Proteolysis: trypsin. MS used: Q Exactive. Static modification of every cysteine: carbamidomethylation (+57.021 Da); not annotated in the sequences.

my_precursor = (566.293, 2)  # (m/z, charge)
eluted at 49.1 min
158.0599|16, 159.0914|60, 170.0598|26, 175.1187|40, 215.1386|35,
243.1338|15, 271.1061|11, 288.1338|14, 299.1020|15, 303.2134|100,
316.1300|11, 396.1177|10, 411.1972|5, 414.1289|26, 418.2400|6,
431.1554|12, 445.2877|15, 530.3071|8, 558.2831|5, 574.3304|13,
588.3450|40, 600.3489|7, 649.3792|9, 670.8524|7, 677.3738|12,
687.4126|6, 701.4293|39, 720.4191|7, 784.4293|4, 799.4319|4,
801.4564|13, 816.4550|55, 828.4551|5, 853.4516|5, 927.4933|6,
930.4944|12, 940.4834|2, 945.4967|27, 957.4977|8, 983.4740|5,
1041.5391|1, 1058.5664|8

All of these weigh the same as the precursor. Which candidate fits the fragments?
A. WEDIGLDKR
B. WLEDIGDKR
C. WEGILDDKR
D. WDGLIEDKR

Selected: A, WEDIGLDKR. Matched ions (b and y): 9 for A, 5 for B, 6 for C and 4 for D.

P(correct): 0.99
Interpreted peaks: 159.0914 (immonium W), 175.1187 (y1), 288.1338 (a2), 303.2134 (y2), 316.1300 (b2), 418.2400 (y3), 431.1554 (b3), 588.3450 (y5), 701.4293 (y6), 799.4319 (y7-NH3), 816.4550 (y7), 927.4933 (y8-H2O), 945.4967 (y8)
Probably co-isolated: ELLPANQENLEAAKR/3 at m/z 565.97, with 243.1338 (b2), 445.2877 (y4), 574.3304 (y5), 687.4126 (y6), 801.4564 (y7), 930.4944 (y8)